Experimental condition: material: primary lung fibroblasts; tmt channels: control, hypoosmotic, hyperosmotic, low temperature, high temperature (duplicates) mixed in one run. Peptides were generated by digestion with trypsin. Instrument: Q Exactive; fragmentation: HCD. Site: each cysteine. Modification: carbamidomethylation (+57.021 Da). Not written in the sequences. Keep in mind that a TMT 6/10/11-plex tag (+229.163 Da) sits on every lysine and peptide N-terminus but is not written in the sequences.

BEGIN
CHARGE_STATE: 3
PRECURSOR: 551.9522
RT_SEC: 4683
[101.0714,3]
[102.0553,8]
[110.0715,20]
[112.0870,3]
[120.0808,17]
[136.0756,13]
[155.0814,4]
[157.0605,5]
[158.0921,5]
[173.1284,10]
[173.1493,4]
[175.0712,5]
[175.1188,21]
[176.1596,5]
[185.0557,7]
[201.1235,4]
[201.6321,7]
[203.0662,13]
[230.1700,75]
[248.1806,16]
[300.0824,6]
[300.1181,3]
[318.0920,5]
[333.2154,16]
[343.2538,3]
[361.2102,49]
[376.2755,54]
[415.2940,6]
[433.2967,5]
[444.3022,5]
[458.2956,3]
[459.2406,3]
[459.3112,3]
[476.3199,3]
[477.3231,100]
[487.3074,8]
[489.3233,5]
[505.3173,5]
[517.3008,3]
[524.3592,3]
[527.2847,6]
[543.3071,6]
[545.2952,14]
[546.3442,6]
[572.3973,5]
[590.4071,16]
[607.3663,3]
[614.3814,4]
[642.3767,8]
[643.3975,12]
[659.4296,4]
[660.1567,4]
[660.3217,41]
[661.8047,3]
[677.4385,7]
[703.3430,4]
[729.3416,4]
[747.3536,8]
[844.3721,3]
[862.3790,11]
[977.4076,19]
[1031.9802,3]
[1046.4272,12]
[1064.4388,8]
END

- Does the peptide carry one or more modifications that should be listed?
  No, none.

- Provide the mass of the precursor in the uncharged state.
  A neutral mass of 1652.835 Da follows from (m/z − 1.00728) × 3.

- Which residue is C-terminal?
  Lysine, K.

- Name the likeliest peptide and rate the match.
  1. MPSDSDDSLTK: 99%

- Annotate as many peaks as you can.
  [(173.1284, "internal-SL-CO"), (175.0712, "internal-SD-CO"), (185.0557, "internal-SD-H2O"), (201.1235, "internal-SL"), (203.0662, "internal-SD"), (230.1700, "cleaved tag"), (300.0824, "internal-DSD-H2O"), (300.1181, "internal-PSD"), (318.0920, "internal-DSD"), (333.2154, "a1+"), (361.2102, "b1+"), (376.2755, "y1+"), (459.3112, "y2-H2O+"), (477.3231, "y2+"), (517.3008, "a3+"), (527.2847, "b3-H2O+"), (545.2952, "b3+"), (572.3973, "y3-H2O+"), (590.4071, "y3+"), (659.4296, "y4-H2O+"), (660.3217, "b4+"), (677.4385, "y4+"), (729.3416, "b5-H2O+"), (747.3536, "b5+"), (844.3721, "b6-H2O+"), (862.3790, "b6+"), (977.4076, "b7+"), (1046.4272, "b8-H2O+"), (1064.4388, "b8+")]

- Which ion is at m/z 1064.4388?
  m/z 1064.4388 represents b8+, namely the first 8 residues (MPSDSDDS), charge 1+.

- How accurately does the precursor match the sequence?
  +0.9 ppm, based on a calculated m/z of 551.9517.

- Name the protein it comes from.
  Ral GTPase-activating protein subunit alpha-1 (Ralgapa1, Q6GYP7), residues 1885 to 1895; the same sequence is also encoded elsewhere (other genes: 1).

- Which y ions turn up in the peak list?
  y1, y2, y3 and y4.